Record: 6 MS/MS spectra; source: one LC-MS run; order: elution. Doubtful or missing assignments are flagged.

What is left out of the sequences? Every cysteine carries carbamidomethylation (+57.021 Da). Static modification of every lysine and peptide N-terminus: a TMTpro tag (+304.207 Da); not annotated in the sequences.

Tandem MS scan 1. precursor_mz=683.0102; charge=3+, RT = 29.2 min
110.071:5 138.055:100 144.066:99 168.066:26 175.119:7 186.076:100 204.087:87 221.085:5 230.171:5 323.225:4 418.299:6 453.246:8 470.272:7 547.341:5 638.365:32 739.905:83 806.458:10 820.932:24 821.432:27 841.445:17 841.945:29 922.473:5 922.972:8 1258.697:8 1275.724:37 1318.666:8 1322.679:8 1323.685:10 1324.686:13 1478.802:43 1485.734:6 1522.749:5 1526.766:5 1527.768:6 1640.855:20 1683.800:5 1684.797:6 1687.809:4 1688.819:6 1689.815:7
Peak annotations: y1 +R at 175.119, y4 +PPT at 470.272, b1 +L at 418.299, b2 +E at 547.341, b5 +TAS at 806.458, y4-NH3 at 453.246, HexNAc fragment at 138.055, HexNAc fragment at 144.066, HexNAc-2H2O at 168.066, HexNAc-H2O at 186.076, HexNAc at 204.087, Y0++ at 638.365, Y1++ at 739.905, Y0 at 1275.724, Y1 at 1478.802
Top candidate: LETASPPTR with O-linked sugar of composition HexNAc3Hex1 (+771.291 Da) (unlocalised)
Chance of being right: 90%
Other contenders: none
Measured neutral mass: 2046.009 Da

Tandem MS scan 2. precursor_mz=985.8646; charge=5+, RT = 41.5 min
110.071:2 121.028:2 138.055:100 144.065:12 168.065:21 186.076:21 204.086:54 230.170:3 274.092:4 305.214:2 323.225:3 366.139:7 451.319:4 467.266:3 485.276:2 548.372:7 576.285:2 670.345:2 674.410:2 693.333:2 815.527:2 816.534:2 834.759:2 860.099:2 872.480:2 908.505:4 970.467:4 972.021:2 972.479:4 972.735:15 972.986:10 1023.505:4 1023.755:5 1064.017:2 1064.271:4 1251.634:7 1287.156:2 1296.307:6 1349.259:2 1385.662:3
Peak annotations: none
Top candidate: no reliable match
Measured neutral mass: 4924.287 Da

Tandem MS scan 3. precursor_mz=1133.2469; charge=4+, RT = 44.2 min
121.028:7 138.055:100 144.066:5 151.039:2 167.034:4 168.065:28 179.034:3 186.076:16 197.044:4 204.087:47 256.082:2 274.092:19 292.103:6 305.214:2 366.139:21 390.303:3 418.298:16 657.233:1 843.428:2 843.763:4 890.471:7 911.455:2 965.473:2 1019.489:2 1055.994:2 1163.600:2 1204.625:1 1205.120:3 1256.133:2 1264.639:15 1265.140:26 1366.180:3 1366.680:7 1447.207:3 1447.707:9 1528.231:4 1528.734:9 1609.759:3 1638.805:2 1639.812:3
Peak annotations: none
Top candidate: none found
Measured neutral mass: 4528.958 Da

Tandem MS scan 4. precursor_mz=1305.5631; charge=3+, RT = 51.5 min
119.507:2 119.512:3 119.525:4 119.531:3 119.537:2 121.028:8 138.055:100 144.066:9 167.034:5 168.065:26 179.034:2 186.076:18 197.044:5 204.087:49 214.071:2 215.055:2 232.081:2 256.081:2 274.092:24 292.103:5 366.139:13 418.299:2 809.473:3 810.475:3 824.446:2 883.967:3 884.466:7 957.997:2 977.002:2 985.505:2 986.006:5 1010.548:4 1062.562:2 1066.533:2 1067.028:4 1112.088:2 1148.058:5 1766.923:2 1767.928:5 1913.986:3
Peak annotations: none
Top candidate: no peptide assigned
Measured neutral mass: 3913.667 Da

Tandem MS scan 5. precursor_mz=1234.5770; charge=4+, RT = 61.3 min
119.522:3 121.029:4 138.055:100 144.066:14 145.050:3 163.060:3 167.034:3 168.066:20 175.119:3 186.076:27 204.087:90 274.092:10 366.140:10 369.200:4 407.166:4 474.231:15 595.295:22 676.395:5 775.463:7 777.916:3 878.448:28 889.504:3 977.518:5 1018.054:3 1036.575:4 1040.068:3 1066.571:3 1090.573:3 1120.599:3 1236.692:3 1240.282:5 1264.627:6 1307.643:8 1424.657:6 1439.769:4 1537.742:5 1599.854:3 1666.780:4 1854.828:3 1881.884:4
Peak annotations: none
Top candidate: unknown
Measured neutral mass: 4934.279 Da

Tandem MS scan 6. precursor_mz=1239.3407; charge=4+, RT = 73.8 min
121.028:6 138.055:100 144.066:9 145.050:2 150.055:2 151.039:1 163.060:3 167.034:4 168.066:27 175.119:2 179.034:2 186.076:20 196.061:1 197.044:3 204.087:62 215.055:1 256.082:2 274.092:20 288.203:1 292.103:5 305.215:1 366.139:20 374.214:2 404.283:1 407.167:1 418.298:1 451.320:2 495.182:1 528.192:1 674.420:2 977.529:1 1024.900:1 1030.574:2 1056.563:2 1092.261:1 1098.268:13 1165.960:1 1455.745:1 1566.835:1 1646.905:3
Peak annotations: y1 +R at 175.119, y3 +AQ at 374.214, y18++ at 977.529, y20++ +GT at 1056.563, b1 +L at 418.298, HexNAc fragment at 138.055, HexNAc fragment at 144.066, HexNAc-2H2O at 168.066, HexNAc-H2O at 186.076, HexNAc at 204.087, HexHexNAc at 366.139, Hex2HexNAc at 528.192, Y0+++ at 1030.574, Y1+++ at 1098.268, Y2+++ at 1165.960, Y1++ at 1646.905, tag ion at 305.215
Top candidate: LNFSLVGTPLSAFGNLRPVLAEDAQR with an N-glycan of about 1865 Da, composition not settled
Chance of being right: 90%
Other contenders: none
Measured neutral mass: 4953.334 Da

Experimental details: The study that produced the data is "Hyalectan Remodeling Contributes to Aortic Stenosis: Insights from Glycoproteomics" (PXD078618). Species sampled: Homo sapiens. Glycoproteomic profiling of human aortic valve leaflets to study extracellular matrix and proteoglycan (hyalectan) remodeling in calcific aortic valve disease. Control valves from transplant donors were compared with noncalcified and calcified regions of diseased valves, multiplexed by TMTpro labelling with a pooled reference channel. Recorded for this sample: material: aortic valve leaflet; extract: guanidine HCl extract, glycopeptide enriched (HILIC-Z); multiplexed groups: control valve, noncalcified and calcified regions of diseased valve, pooled reference. Proteins were subjected to digestion with trypsin. Measured on Orbitrap Ascend (HCD).